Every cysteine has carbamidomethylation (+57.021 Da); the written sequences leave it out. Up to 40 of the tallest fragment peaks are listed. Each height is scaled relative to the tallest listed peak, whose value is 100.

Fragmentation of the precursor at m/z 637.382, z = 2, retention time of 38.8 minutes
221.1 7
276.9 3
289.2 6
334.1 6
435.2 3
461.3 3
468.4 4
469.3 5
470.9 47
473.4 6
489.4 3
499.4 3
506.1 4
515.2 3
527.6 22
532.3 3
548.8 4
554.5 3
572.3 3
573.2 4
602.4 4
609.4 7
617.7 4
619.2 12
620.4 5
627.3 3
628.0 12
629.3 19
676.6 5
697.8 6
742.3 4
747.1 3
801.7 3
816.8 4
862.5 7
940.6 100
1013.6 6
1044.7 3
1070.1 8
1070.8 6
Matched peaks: {"y5": 473.4, "y6 +V": 572.3, "y7 +G": 629.3, "y8 +L": 742.3, "y10 +PT": 940.6, "y10++": 470.9, "y11++ +I": 527.6, "b2 +YG": 221.1, "b3 +I": 334.1, "b5 +PT": 532.3, "b6-H2O": 627.3, "precursor-H2O++": 628.0}
Proposed peptides:
1. YGIPTLGVVAVGK - 99%
Molecular formula: C60H100N14O16 | Calculated mass: 1272.7442 Da | Bonds covered: 6 of 12 | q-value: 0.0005 | Observed mass: 1272.749 Da | Order not shown by the fragments: Y1-G2, P4-T5, V9-K13

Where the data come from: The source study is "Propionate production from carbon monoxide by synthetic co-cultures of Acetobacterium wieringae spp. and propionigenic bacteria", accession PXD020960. Organisms in this study: Acetobacterium wieringae and Anaerotignum neopropionicum DSM 3847. Sample conditions: strain: Acetobacterium wieringae strain JM + Anaerotignum neopropionicum DSM 3847; material: cell pellet; treatment: carbon monoxide with 20 mM acetate; medium: basal medium with 1 mM formate, 0.1 g/L yeast extract, 20 mM acetate, CO/N2/CO2 (50:30:20) headspace; time: day 15; extract: SDS lysate, in-gel trypsin digest; fraction: gel slice 3. The peptides come from proteins digested with trypsin. Precursors were fragmented using CID; instrument: LTQ Orbitrap. Fragment tolerance: 0.5 m/z.